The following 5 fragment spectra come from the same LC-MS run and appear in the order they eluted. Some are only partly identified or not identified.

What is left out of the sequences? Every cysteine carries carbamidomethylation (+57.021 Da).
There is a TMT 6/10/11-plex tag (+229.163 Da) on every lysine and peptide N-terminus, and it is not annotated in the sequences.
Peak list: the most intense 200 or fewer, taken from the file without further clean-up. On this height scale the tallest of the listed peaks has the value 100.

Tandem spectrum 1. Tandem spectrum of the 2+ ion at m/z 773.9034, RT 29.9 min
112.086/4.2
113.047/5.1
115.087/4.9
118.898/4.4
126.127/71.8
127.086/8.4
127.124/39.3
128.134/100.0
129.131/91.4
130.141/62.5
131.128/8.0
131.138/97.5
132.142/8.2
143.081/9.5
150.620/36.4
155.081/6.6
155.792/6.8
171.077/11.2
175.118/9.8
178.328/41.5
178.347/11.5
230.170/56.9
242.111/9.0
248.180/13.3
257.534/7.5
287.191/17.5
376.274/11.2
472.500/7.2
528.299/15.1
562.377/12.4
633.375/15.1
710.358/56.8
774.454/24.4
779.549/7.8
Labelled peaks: no assignments
Interpretation: no reliable match

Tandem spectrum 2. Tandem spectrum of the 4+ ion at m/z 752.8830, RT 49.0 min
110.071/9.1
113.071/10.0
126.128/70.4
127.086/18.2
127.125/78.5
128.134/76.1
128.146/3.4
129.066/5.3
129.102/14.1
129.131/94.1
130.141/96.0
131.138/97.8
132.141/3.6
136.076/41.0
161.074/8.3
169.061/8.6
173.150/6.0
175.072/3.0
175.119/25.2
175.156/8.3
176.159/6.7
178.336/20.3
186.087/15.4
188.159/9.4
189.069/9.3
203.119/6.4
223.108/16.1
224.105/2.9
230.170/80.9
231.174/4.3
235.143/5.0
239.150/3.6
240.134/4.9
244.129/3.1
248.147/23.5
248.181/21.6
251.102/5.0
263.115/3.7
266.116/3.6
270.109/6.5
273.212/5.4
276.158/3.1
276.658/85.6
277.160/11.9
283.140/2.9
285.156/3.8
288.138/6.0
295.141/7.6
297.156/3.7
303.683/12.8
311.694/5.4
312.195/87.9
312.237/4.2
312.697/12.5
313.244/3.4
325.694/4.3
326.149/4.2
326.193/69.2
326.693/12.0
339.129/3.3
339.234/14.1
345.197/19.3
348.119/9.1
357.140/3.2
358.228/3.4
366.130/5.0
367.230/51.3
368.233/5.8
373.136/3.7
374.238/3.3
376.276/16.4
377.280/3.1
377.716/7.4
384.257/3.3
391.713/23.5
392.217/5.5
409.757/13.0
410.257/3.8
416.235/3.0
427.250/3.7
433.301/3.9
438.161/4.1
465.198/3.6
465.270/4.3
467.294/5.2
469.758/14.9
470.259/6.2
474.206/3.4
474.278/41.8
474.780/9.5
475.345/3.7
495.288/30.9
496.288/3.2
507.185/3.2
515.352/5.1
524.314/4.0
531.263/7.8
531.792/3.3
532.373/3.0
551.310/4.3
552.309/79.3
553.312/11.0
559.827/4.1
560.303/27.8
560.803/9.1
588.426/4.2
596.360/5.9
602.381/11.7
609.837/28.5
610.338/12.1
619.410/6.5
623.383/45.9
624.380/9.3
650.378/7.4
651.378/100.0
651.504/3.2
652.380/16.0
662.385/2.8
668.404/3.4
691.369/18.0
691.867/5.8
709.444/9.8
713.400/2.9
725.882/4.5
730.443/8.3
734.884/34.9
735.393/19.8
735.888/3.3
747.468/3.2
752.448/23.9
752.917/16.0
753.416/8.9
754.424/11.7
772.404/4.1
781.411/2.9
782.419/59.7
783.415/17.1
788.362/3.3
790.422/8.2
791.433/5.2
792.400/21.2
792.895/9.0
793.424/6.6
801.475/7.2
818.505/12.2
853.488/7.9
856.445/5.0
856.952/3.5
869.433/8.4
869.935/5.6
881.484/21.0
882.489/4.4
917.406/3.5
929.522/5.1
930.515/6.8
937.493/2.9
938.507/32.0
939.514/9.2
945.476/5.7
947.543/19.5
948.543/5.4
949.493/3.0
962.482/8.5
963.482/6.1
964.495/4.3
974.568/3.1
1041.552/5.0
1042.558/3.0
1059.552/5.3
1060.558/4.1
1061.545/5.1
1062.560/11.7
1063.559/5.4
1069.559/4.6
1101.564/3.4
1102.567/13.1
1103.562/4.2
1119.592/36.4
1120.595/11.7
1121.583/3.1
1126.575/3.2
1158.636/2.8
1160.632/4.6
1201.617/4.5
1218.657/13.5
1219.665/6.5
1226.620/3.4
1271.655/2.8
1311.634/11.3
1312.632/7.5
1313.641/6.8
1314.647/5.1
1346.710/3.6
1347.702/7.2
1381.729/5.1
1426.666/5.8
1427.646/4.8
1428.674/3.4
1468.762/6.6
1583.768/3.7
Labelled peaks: no assignments
Interpretation: unidentified

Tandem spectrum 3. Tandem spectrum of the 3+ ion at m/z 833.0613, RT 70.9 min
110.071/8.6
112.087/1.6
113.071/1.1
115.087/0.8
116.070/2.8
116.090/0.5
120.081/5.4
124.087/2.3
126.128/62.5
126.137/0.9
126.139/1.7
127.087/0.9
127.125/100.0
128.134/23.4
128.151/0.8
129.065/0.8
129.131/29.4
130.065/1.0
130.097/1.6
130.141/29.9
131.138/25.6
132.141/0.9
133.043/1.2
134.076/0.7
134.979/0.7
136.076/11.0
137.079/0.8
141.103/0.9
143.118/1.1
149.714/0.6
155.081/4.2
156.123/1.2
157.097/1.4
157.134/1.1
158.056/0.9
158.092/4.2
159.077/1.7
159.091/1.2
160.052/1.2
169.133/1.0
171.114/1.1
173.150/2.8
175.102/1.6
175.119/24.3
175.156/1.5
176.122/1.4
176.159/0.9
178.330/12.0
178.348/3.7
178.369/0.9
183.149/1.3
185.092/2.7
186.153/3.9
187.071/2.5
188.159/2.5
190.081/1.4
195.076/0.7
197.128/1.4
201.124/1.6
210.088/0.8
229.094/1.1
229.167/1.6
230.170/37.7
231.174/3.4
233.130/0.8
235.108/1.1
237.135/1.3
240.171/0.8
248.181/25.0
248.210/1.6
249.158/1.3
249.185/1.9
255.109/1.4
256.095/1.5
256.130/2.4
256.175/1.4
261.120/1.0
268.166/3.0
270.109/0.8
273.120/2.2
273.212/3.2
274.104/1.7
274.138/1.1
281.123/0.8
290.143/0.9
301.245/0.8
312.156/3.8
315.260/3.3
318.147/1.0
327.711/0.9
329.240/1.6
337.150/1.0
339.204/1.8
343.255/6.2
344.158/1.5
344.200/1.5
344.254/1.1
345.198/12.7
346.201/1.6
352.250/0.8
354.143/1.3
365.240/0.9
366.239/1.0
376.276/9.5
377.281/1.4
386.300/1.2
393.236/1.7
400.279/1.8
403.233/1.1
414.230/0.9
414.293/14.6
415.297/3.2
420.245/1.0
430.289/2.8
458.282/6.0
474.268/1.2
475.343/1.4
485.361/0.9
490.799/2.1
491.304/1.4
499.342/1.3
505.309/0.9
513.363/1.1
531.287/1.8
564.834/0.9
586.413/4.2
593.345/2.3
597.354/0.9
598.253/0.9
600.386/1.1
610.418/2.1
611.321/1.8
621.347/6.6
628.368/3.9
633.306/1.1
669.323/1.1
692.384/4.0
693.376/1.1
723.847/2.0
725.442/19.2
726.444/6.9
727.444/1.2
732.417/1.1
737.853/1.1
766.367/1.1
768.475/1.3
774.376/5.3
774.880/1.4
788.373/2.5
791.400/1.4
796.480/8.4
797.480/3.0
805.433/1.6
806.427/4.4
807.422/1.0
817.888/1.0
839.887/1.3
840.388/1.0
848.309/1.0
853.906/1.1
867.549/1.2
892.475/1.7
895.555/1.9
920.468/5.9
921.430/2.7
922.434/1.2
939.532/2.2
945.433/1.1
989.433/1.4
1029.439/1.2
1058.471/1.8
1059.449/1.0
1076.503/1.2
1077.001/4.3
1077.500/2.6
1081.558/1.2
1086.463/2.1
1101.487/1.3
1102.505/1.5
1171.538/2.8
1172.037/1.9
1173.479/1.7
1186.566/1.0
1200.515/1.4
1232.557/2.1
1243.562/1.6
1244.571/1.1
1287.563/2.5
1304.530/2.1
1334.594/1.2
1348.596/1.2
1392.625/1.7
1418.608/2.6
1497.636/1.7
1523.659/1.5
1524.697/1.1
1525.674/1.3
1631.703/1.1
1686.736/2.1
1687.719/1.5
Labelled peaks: no assignments
Interpretation: unidentified

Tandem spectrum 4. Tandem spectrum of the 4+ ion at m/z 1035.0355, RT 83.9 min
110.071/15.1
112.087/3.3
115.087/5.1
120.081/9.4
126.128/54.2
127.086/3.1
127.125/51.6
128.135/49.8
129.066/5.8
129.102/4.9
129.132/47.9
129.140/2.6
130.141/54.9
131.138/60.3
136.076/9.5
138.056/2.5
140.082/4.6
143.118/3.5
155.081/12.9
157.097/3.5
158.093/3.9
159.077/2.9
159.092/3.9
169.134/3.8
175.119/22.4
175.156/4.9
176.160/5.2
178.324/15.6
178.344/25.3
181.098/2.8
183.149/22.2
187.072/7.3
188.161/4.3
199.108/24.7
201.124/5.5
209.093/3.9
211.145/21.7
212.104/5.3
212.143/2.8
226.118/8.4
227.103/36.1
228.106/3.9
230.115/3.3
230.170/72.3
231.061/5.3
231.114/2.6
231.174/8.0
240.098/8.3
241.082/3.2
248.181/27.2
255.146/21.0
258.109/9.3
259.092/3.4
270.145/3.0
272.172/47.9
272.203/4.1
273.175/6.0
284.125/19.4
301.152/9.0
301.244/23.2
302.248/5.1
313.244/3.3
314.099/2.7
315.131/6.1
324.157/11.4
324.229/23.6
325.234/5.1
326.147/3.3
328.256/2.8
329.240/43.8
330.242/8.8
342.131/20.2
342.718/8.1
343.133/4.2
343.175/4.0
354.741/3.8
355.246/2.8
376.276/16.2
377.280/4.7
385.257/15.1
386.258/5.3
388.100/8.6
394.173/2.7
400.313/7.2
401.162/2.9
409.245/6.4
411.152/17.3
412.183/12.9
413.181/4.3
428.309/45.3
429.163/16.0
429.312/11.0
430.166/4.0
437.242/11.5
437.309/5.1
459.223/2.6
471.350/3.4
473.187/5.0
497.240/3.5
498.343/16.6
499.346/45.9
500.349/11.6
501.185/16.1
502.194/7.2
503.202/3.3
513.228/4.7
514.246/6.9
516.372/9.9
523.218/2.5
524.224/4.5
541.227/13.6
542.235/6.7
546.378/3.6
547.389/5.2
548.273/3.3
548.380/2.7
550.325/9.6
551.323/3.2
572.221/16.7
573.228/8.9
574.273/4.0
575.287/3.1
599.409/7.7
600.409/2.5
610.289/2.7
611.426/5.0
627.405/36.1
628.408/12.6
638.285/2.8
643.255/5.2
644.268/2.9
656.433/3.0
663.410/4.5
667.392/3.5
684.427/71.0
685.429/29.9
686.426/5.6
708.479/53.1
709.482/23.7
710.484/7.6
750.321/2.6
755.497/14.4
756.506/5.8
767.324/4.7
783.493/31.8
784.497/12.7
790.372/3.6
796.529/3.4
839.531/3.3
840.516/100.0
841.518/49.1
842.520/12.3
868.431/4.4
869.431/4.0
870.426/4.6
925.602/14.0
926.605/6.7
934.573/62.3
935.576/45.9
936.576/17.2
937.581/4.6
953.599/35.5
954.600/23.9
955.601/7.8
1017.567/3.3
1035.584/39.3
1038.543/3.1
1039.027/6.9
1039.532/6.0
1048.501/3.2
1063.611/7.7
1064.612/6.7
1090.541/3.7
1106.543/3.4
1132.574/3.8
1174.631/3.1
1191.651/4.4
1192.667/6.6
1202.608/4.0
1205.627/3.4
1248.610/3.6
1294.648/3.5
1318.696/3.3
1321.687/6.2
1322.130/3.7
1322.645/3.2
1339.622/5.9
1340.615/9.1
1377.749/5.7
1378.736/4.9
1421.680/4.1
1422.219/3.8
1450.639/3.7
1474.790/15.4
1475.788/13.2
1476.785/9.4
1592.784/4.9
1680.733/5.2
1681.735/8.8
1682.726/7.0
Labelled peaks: no assignments
Interpretation: none found

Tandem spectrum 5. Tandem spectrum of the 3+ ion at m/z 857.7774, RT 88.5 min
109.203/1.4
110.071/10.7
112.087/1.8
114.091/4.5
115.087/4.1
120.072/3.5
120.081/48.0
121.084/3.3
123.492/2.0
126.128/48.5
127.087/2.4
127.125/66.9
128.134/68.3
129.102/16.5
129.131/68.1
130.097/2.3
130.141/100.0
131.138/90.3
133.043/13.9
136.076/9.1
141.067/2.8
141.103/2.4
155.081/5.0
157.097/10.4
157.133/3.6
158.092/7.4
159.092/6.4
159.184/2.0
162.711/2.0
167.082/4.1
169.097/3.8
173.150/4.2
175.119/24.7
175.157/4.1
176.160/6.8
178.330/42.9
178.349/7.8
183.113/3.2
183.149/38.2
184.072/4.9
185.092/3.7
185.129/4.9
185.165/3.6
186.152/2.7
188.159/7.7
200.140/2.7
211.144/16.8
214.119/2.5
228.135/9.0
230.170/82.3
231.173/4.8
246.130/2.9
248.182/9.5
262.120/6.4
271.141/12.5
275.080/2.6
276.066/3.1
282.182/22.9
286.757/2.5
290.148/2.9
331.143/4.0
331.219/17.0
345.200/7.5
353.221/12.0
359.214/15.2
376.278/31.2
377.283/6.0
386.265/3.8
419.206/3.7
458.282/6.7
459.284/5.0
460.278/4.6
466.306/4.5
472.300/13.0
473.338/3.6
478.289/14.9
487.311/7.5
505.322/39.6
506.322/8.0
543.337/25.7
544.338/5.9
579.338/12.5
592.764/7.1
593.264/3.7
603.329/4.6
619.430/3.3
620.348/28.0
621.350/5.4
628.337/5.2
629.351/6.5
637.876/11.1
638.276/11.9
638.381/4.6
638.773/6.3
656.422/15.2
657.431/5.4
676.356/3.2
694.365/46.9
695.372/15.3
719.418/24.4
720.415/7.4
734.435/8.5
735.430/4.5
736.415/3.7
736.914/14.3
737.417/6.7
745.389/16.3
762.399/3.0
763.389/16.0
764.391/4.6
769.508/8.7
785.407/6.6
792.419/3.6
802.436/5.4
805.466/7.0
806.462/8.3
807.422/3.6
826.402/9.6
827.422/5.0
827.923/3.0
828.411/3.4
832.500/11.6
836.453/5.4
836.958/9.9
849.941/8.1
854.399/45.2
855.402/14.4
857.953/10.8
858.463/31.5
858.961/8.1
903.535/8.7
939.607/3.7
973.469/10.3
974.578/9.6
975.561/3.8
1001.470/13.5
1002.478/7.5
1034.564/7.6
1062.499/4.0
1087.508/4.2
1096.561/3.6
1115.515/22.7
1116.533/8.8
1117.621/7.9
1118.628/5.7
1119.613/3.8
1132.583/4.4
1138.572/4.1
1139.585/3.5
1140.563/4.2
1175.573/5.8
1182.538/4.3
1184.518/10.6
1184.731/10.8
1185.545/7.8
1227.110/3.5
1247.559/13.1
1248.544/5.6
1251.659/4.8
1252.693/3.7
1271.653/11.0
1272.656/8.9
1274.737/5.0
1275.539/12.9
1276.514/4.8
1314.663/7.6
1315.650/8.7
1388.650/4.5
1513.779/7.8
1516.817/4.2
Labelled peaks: no assignments
Interpretation: unknown
Seems to contain ions of: ELAILLGMLDPAEKDEK/3 at m/z 858.17, with 376.278: y1 | 472.300: b2 | 505.322: y2 | 543.337: b3 | 620.348: y3 | 656.422: b4 | 939.607: b7 | 1274.737: y7

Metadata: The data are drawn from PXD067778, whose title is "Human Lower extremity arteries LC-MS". The sample material stems from Homo sapiens. Lower extremity artery tissue from amputations; proteins digested and TMT6-labelled, pooled, analysed by LC-MS/MS on a TripleTOF 5600 with a 95 min gradient, two repeat injections. Sample conditions: material: lower extremity artery. Proteolysis: trypsin. Run on TripleTOF 5600, fragmented with HCD.